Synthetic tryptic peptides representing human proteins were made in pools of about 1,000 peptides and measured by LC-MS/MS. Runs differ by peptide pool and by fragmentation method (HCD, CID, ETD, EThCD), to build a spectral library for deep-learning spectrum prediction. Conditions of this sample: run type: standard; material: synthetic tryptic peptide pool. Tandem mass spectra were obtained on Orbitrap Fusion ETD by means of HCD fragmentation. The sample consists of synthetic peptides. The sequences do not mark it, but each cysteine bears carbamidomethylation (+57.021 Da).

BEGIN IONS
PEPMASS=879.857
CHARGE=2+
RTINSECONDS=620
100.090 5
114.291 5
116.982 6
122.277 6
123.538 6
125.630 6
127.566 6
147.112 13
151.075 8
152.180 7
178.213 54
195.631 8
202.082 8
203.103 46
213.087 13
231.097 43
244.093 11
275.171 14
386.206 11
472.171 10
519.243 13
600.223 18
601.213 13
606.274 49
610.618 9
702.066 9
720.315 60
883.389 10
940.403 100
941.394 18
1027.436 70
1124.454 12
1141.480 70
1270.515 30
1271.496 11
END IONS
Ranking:
  TESGNENSGYNSDEQK [secure, 99%]
Mods: none
Elemental formula: C68H103N21O34
Theoretical neutral mass: 1757.6976 Da
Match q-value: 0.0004
Neutral mass: 1757.699 Da
Residues the ladder does not order: T1-E2, S3-N5, D13-E14
Ions assigned:
y8: 940.403
y9: 1027.436
y10: 1141.480
y6: 720.315
y5: 606.274
a2: 203.103
b2: 231.097
y11: 1270.515
y8 13C: 941.394
b6-H2O: 600.223
y2: 275.171
y1: 147.112
b6-NH3: 601.213
b2-H2O: 213.087
y4: 519.243
y10-NH3: 1124.454
internal NE: 244.093
y3-H2O: 386.206
b5-NH3: 472.171
y7: 883.389
internal NS: 202.082